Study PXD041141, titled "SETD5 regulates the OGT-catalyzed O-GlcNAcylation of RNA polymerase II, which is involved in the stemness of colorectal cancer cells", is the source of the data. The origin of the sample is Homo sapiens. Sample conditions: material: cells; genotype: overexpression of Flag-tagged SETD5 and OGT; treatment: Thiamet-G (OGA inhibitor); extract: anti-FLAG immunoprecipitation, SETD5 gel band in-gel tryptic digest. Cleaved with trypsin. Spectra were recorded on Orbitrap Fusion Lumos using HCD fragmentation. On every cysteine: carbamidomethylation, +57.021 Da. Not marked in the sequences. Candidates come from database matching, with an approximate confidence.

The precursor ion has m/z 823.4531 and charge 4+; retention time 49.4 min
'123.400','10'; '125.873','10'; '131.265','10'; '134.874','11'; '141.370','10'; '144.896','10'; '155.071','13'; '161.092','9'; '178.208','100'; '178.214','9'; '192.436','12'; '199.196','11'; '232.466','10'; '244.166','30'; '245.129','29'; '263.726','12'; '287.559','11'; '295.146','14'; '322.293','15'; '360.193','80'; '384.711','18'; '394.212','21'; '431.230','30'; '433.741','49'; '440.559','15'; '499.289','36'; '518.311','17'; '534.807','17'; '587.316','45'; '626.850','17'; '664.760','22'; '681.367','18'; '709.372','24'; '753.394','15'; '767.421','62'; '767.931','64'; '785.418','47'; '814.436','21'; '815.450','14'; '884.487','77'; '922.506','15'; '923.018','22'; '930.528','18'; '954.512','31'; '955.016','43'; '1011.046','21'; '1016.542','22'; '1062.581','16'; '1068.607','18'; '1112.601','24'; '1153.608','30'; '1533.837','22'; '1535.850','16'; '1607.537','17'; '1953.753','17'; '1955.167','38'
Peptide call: RITTDPTVLATTLNM(+15.99)LPGLIHSPLICTTPK
Estimated probability: 90%
Alternative assignments: -
Mods: oxidation on M15
Monoisotopic mass: 3289.7778 Da
Error: +1.7 ppm
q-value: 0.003
From protein: Histone-lysine N-methyltransferase SETD5 (SETD5, Q9C0A6)
Residues: 724-753
Taxon: Homo sapiens
Observed mass: 3289.783 Da
Fragment matches:
'123.400','10' "unassigned"; '125.873','10' "unassigned"; '131.265','10' "unassigned"; '134.874','11' "unassigned"; '141.370','10' "unassigned"; '144.896','10' "unassigned"; '155.071','13' "unassigned"; '161.092','9' "unassigned"; '178.208','100' "unassigned"; '178.214','9' "unassigned"; '192.436','12' "unassigned"; '199.196','11' "unassigned"; '232.466','10' "unassigned"; '244.166','30' "y2"; '245.129','29' "unassigned"; '263.726','12' "unassigned"; '287.559','11' "unassigned"; '295.146','14' "unassigned"; '322.293','15' "unassigned"; '360.193','80' "y6++"; '384.711','18' "unassigned"; '394.212','21' "unassigned"; '431.230','30' "unassigned"; '433.741','49' "b8-H2O++"; '440.559','15' "unassigned"; '499.289','36' "b9++"; '518.311','17' "int. PGLIH"; '534.807','17' "b10++"; '587.316','45' "b5"; '626.850','17' "b12-H2O++"; '664.760','22' "unassigned"; '681.367','18' "unassigned"; '709.372','24' "unassigned"; '753.394','15' "unassigned"; '767.421','62' "y14++"; '767.931','64' "unassigned"; '785.418','47' "b7"; '814.436','21' "unassigned"; '815.450','14' "y15-NH3++"; '884.487','77' "b8"; '922.506','15' "y17-CH4SO++"; '923.018','22' "unassigned"; '930.528','18' "unassigned"; '954.512','31' "y17++"; '955.016','43' "y17++ M+1"; '1011.046','21' "y18++"; '1016.542','22' "y9"; '1062.581','16' "unassigned"; '1068.607','18' "b10"; '1112.601','24' "unassigned"; '1153.608','30' "y10"; '1533.837','22' "y14"; '1535.850','16' "unassigned"; '1607.537','17' "unassigned"; '1953.753','17' "unassigned"; '1955.167','38' "unassigned"